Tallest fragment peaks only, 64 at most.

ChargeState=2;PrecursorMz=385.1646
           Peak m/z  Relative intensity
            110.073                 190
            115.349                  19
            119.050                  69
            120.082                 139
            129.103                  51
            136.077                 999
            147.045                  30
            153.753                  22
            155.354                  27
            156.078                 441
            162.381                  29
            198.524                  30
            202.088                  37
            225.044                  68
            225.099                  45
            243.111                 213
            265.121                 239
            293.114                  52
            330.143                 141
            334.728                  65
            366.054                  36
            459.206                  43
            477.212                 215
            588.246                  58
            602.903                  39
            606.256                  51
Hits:
1. YEFSSH (0.99)
PTMs: none
Monoisotopic mass: 768.3079 Da
Precursor error: +8.8 ppm
Matched intensity: 84%
Bonds covered: 5 of 5
Marked peaks:
ion	m/z
immonium Y	136.077
y(1)	156.078
a(2)	265.121
y(4)	477.212
y(2)	243.111
immonium H	110.073
y(3)	330.143
immonium F	120.082
y(5)-H2O	588.246
b(2)	293.114
y(5)	606.256
y(2)-H2O	225.099
y(4)-H2O	459.206

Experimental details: This one is from Homo sapiens. How were the ions fragmented? By HCD.